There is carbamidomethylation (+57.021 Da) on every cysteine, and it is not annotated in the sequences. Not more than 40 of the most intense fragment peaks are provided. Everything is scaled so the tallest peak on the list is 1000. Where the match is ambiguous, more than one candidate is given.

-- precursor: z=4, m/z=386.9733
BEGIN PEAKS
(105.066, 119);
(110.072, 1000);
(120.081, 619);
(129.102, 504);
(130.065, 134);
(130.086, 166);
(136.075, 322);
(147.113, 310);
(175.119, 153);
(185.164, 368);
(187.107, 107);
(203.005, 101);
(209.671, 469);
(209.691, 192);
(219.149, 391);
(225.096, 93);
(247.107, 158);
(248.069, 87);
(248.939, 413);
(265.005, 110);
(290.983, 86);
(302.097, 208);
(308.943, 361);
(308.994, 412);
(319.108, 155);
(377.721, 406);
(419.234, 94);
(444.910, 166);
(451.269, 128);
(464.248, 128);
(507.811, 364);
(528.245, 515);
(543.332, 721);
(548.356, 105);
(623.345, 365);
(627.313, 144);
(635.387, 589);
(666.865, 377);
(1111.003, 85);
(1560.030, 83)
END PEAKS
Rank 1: VLSCAIKPTRPFR (very strong, 99%)
Modifications: only the fixed ones
Formula: C69H117N21O17S
Theoretical neutral mass: 1543.8657 Da
Share of listed intensity explained: 35%
Bond coverage: 7 of 12
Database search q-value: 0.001
Measured neutral mass: 1543.864 Da
Order taken from the database: V1-L2, K7-R10, P11-F12
Ions assigned:
- 120.081: immonium F
- 175.119: y1
- 185.164: a2
- 319.108: internal SCA
- 377.721: b7-H2O(2+)
- 419.234: y3
- 444.910: y11(3+)
- 451.269: y7(2+)
- 507.811: y8(2+)
- 543.332: y9(2+)
- 623.345: y10(2+)
- 666.865: y11(2+)

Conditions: This one is from Arabidopsis thaliana. The proteins had been digested by trypsin. How were the spectra acquired? On Q Exactive HF, using HCD.